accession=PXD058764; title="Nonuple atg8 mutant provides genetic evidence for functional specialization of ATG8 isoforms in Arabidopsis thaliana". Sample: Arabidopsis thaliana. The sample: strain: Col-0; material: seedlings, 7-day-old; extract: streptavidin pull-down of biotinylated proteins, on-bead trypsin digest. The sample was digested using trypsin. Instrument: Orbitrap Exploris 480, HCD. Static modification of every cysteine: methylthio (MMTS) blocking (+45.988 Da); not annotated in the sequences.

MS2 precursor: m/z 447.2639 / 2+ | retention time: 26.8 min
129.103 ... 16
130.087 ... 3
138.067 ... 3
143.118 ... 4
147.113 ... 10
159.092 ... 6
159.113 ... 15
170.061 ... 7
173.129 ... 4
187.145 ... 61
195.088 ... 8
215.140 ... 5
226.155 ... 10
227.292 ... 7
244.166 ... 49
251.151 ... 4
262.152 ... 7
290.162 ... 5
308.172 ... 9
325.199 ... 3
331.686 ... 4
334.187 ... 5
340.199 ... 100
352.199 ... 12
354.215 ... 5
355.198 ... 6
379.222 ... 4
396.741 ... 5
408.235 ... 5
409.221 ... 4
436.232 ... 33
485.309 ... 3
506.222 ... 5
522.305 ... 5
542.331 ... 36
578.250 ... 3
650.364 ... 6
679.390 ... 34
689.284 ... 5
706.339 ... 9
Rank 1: TLHGLQPK
Estimated confidence: secure
Mods: none; Monoisotopic mass: 892.5131 Da; Mass error: +0.2 ppm; Measured neutral mass: 892.513 Da
Annotation: 340.199 y6(2+), 187.145 a2, 244.166 y2, 542.331 y5, 679.390 y6, 436.232 int(HGLQ), 129.103 y1-H2O, 352.199 b3, 147.113 y1, 226.155 y2-H2O, 308.172 int(LHG), 195.088 int(HG), 355.198 y3-NH3, 650.364 b6, 334.187 b3-H2O, 522.305 b5, 396.741 y7(2+), 215.140 b2, 354.215 y3-H2O, 251.151 int(LH), 331.686 y6-NH3(2+), 409.221 b4, 130.087 y1-NH3, 485.309 y4